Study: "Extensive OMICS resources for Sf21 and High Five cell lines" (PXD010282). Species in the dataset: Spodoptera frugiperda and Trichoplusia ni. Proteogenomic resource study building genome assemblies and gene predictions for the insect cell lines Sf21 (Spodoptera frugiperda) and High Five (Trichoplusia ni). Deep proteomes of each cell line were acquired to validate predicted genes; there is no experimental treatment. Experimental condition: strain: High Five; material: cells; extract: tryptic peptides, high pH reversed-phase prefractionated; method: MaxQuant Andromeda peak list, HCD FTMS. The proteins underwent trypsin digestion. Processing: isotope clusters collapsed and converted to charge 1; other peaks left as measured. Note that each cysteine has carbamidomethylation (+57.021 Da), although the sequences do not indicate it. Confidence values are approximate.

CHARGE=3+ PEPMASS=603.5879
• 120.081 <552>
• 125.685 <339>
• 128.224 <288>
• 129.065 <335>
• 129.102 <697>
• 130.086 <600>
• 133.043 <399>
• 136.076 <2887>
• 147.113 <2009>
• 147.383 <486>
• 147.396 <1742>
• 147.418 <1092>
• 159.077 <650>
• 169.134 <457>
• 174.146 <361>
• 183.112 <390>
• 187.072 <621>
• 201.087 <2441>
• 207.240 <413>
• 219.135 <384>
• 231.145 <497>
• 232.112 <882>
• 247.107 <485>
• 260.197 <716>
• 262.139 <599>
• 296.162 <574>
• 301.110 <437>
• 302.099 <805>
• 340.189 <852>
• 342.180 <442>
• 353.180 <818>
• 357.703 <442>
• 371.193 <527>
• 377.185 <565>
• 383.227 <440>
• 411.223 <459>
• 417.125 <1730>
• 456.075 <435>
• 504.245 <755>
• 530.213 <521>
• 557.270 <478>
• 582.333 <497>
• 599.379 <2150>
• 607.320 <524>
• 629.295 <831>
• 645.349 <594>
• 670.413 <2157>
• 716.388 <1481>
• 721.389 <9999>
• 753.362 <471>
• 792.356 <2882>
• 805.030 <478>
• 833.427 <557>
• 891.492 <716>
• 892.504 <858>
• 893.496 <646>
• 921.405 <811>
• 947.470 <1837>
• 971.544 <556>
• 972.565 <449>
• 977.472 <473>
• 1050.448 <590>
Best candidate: N[Deamidated]ADDITQEEYGDFYK [0.98]
Elemental formula: C79H109N17O32; Calculated mass: 1807.7425 Da; Precursor mass error: -0.3 ppm; Matched intensity: 27%; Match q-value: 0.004; Observed mass: 1807.742 Da
What each peak is:
• 120.081 <552> imm F
• 125.685 <339> ?
• 128.224 <288> ?
• 129.065 <335> ?
• 129.102 <697> y1-H2O
• 130.086 <600> y1-NH3
• 133.043 <399> ?
• 136.076 <2887> imm Y
• 147.113 <2009> y1
• 147.383 <486> ?
• 147.396 <1742> ?
• 147.418 <1092> ?
• 159.077 <650> a2
• 169.134 <457> ?
• 174.146 <361> ?
• 183.112 <390> ?
• 187.072 <621> b2
• 201.087 <2441> ?
• 207.240 <413> ?
• 219.135 <384> ?
• 231.145 <497> ?
• 232.112 <882> ?
• 247.107 <485> ?
• 260.197 <716> ?
• 262.139 <599> ?
• 296.162 <574> ?
• 301.110 <437> ?
• 302.099 <805> b3
• 340.189 <852> ?
• 342.180 <442> ?
• 353.180 <818> ?
• 357.703 <442> ?
• 371.193 <527> ?
• 377.185 <565> ?
• 383.227 <440> ?
• 411.223 <459> ?
• 417.125 <1730> b4
• 456.075 <435> ?
• 504.245 <755> ?
• 530.213 <521> b5
• 557.270 <478> ?
• 582.333 <497> ?
• 599.379 <2150> ?
• 607.320 <524> ?
• 629.295 <831> y5
• 645.349 <594> ?
• 670.413 <2157> ?
• 716.388 <1481> ?
• 721.389 <9999> ?
• 753.362 <471> ?
• 792.356 <2882> y6
• 805.030 <478> ?
• 833.427 <557> ?
• 891.492 <716> ?
• 892.504 <858> ?
• 893.496 <646> ?
• 921.405 <811> y7
• 947.470 <1837> ?
• 971.544 <556> ?
• 972.565 <449> ?
• 977.472 <473> ?
• 1050.448 <590> y8